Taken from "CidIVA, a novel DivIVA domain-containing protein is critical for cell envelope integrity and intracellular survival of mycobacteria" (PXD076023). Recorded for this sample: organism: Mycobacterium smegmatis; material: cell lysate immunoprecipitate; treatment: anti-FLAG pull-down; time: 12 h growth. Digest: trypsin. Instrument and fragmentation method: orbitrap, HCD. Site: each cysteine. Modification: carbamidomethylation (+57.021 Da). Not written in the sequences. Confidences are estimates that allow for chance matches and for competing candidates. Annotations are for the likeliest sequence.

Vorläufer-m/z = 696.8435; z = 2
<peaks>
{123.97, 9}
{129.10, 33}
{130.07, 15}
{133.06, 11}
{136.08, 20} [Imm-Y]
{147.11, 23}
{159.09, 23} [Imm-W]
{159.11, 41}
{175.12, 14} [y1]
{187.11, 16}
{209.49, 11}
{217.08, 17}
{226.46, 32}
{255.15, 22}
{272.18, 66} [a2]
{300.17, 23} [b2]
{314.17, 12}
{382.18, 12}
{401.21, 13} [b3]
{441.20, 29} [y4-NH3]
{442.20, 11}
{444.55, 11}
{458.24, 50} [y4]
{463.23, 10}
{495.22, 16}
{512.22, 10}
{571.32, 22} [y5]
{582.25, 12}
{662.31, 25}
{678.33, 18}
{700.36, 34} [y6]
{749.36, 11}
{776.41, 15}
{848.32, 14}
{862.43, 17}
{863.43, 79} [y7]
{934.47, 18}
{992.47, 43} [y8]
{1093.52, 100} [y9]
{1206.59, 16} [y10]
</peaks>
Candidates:
1. WLTEYEIPADR (99%)
Share of listed intensity explained: 55% | Cleavages seen: 8 of 10 | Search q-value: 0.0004 | Neutral mass: 1391.672 Da